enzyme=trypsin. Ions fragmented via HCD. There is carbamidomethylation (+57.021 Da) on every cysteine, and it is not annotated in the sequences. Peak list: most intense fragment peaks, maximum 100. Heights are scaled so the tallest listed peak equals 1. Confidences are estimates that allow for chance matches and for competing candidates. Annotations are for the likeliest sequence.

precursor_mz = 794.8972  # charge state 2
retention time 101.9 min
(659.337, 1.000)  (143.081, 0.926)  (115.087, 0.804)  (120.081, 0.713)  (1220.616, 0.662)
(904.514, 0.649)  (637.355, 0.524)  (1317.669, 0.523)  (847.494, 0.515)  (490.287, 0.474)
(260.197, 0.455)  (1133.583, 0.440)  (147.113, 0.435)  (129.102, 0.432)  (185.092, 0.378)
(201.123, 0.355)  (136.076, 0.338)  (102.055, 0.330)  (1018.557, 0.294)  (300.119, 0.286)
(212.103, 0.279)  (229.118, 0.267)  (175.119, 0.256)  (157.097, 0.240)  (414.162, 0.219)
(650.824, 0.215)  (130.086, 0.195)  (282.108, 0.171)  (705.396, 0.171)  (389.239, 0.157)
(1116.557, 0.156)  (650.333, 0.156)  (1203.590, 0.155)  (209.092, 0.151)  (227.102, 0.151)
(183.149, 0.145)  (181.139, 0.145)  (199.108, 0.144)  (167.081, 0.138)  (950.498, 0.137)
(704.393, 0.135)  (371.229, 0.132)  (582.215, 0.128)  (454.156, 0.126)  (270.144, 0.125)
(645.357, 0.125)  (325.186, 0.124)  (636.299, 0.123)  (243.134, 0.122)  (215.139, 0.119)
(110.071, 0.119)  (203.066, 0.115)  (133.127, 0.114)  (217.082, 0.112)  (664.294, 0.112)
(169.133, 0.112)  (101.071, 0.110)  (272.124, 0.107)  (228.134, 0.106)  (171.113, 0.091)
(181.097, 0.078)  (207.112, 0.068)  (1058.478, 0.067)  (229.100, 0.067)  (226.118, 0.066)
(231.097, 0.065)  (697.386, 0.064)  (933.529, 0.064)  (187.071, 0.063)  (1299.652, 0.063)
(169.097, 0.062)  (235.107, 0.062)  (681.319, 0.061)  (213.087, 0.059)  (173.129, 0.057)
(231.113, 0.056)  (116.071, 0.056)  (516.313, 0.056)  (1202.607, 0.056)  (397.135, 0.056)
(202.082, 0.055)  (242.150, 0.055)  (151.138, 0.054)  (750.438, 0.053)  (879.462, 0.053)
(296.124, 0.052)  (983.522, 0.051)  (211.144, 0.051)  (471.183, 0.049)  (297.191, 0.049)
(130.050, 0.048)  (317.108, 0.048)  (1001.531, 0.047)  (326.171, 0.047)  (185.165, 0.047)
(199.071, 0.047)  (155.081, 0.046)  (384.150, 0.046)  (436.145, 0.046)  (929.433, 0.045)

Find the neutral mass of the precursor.
Applying (m/z − 1.00728) × 2 yields 1587.780 Da.

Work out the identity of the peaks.
| m/z | ion |
|---|---|
| 659.337 | y12(2+) |
| 143.081 | b1 |
| 115.087 | a1 |
| 120.081 | immonium F |
| 1220.616 | y11 |
| 904.514 | y8 |
| 637.355 | y5 |
| 1317.669 | y12 |
| 847.494 | y7 |
| 490.287 | y4 |
| 260.197 | y2 |
| 1133.583 | y10 |
| 147.113 | y1 |
| 129.102 | y1-H2O |
| 185.092 | internal PS |
| 102.055 | immonium E |
| 1018.557 | y9 |
| 300.119 | internal PSD |
| 157.097 | internal PS-CO |
| 414.162 | internal PSDN |
| 650.824 | y12-NH3(2+) |
| 130.086 | y1-NH3 |
| 282.108 | internal PSD-H2O |
| 389.239 | y3 |
| 1116.557 | y10-NH3 |
| 650.333 | y12-H2O(2+) |
| 1203.590 | y11-NH3 |
| 209.092 | internal EP-H2O |
| 227.102 | internal EP |
| 183.149 | internal PL-CO |
| 199.108 | internal EP-CO |
| 167.081 | internal PS-H2O |
| 371.229 | y3-H2O |
| 243.134 | internal EL |
| 215.139 | internal EL-CO |
| 203.066 | internal SD |
| 272.124 | b2 |
| 231.097 | internal TE |
| 1299.652 | y12-H2O |
| 213.087 | internal TE-H2O |
| 1202.607 | y11-H2O |
| 750.438 | y6 |
| 211.144 | internal PL |
| 471.183 | internal PSDNG |
| 317.108 | internal SDN |
| 1001.531 | y9-NH3 |
| 155.081 | internal GP |
| 384.150 | internal DNGP |

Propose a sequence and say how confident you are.
[Carbamyl]-VEPSDNGPLFTELK
Confidence: very strong
Next best: -

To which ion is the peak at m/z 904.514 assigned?
The ion observed at m/z 904.514 is y8. It represents the last 8 residues (GPLFTELK), charge 1+.

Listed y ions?
y1, y2, y3, y4, y5, y6, y7, y8, y9, y10, y11 and y12.

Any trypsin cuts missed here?
No missed cleavages.